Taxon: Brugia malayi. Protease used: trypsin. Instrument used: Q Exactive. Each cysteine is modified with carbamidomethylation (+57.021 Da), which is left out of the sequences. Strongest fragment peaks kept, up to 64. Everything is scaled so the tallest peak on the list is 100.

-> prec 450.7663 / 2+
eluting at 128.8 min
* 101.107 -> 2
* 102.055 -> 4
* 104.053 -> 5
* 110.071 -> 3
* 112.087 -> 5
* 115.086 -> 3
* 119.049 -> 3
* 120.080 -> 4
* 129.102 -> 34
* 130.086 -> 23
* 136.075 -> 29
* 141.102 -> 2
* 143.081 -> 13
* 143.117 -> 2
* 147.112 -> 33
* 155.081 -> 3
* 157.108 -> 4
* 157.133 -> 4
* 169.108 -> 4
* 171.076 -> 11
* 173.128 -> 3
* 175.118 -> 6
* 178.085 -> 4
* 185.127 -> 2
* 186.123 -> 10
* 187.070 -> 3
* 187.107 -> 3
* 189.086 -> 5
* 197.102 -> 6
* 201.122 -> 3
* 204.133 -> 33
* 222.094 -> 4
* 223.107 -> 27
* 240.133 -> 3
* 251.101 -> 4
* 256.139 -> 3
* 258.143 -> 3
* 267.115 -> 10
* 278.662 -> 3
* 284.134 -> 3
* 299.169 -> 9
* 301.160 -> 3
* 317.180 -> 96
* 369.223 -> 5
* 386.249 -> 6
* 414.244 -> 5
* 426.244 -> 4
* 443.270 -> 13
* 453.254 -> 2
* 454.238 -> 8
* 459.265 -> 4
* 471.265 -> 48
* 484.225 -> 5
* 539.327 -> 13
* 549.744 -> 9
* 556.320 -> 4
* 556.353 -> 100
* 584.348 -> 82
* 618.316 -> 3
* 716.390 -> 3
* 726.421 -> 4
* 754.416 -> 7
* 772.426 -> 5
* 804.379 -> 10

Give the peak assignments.
147.11 [y1 +K], 204.13 [y2 +G], 317.18 [y3 +P[Oxidation]], 301.16 [b3 +RGS], 414.24 [b4 +L], 471.27 [b5 +G], 584.35 [b6 +I], 754.42 [b8 +P[Oxidation]G], 129.10 [y1-H2O], 130.09 [y1-NH3], 186.12 [y2-H2O], 187.11 [y2-NH3], 299.17 [y3-H2O], 197.10 [b2-NH3], 284.13 [b3-NH3], 453.25 [b5-H2O], 454.24 [b5-NH3], 386.25 [a4], 443.27 [a5], 556.35 [a6], 726.42 [a8], 143.08 [int P[Oxidation]G-CO], 171.08 [int P[Oxidation]G], 173.13 [int SL-CO], 201.12 [int SL], 240.13 [int GSL-H2O], 258.14 [int GSL], 101.11 [K immonium], 112.09 [R-NH3 immonium]

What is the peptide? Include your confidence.
RGSLGIP[Oxidation]GK
Match confidence: 90%

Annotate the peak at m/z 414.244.
It is b4 at m/z 414.244: the first 4 residues (RGSL), charge 1+.

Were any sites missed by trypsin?
Yes; the enzyme missed 1, after R1.

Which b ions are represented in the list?
b3, b4, b5, b6 and b8.

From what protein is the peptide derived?
Bm9021 (Bm1_13015, A0A0J9XNX4), residues 166 to 174.